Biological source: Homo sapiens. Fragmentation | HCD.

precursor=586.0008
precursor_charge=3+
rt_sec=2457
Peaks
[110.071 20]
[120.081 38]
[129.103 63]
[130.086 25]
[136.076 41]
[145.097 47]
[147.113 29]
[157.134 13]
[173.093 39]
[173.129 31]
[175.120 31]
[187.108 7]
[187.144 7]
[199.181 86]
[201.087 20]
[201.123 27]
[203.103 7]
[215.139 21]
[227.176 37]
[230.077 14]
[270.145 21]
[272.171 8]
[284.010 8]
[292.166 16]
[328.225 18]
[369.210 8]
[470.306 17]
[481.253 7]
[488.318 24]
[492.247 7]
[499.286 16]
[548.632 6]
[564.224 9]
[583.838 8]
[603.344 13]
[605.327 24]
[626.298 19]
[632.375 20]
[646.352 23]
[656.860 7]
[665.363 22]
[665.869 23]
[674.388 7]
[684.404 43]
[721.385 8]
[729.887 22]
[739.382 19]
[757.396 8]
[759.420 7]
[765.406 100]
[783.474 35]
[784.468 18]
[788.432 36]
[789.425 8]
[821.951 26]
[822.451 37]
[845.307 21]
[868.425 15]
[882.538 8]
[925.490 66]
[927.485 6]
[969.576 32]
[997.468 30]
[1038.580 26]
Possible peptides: {"ILAEYKIHNADVTLR": 0.99}
Formula: C79H130N22O23; Bonds covered: 12 of 14; Organism: Homo sapiens; Observed mass: 1754.981 Da; Residues the ladder does not order: V12-L14
Assignments:
  765.406 y13²⁺
  199.181 a2
  925.490 y8
  136.076 immonium Y
  227.176 b2
  822.451 y14²⁺ M+1
  788.432 y7
  175.120 y1
  821.951 y14²⁺
  1038.580 y9
  488.318 y4
  665.869 y11²⁺ M+1
  665.363 y11²⁺
  729.887 y12²⁺
  110.071 immonium H
  470.306 y4-H2O
  603.344 y5
  583.838 y10²⁺
  721.385 y12-NH3²⁺
  656.860 y11-NH3²⁺
  492.247 internal AEYK
  674.388 y6